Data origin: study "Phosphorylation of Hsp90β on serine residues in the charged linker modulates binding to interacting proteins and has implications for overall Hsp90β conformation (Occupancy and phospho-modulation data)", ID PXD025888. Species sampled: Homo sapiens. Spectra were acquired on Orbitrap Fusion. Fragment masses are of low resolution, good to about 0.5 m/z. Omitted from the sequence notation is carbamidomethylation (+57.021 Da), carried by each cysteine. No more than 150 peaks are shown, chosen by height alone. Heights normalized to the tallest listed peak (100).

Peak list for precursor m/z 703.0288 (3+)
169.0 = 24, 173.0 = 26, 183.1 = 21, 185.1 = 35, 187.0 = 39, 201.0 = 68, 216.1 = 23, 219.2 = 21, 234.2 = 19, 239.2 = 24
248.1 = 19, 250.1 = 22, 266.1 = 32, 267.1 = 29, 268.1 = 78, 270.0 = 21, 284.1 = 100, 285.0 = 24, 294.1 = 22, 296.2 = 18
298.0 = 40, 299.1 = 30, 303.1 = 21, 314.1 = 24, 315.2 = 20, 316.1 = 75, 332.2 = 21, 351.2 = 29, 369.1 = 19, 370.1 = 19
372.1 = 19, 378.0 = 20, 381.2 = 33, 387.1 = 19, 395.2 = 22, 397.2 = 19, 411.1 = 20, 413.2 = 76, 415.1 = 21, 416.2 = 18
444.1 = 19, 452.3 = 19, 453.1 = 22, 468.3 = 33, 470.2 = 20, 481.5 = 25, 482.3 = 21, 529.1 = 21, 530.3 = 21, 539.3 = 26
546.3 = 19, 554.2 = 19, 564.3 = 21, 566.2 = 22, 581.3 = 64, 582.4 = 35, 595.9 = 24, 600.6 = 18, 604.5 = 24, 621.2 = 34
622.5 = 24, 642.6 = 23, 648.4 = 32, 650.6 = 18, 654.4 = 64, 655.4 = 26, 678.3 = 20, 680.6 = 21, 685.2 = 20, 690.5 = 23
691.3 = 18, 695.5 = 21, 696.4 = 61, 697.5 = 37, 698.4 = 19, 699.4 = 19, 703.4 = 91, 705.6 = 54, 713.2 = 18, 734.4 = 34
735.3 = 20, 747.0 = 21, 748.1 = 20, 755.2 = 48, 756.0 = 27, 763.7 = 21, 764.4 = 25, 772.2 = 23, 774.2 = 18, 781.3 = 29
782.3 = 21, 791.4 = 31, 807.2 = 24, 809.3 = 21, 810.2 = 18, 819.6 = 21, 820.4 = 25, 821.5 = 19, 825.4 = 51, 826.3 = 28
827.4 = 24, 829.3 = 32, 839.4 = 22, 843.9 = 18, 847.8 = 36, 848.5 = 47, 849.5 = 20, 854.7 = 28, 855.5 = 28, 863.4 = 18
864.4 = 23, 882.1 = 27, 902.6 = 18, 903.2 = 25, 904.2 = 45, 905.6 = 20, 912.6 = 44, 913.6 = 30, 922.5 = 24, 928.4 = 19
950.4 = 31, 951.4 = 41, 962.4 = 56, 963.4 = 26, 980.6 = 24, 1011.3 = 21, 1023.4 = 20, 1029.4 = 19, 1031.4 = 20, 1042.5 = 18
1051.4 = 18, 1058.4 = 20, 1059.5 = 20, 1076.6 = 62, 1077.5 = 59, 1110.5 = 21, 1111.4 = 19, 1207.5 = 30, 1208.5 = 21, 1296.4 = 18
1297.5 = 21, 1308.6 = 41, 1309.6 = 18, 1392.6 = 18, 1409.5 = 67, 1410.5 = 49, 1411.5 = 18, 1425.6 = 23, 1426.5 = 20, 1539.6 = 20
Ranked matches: {"FK[Label:13C(6)15N(2)]EGEVTTMNHEDLSLLK[Label:13C(6)15N(2)]": "99%"}
Mods: a heavy SILAC label on K2 and a heavy SILAC label on K18; Elemental formula: C79[13C]12H147N19[15N]4O31S; Calculated mass: 2106.0638 Da; Precursor mass error: +0.4 ppm; Share of listed intensity explained: 30%; Cleavages seen: 15 of 17; Source protein: ATP-dependent RNA helicase SUPV3L1, mitochondrial (SUPV3L1, Q8IYB8); Precursor neutral mass: 2106.065 Da; Order taken from the database: E5-V6, L17-K18
Annotated peaks:
y2	268.1
y3	381.2
y4	468.3
y5	581.3
y6	696.4
y7	825.4
y8	962.4
y9	1076.6
y10	1207.5
y10^2	604.5
y11	1308.6
y12	1409.5
y12^2	705.6
y14^2	819.6
y15^2	847.8
y16^2	912.6
y17^2	980.6
b2	284.1
b3	413.2
b4	470.2
b9	1031.4
b13^2	763.7
b14^2	820.4
y2-H2O	250.1
b2-H2O	266.1
b3-H2O	395.2
b7-H2O	781.3
y5-NH3 or b10-H2O^2	564.3
y7+i	826.3
y8+i	963.4
y10+i	1208.5
y11+i	1309.6
y12+i	1410.5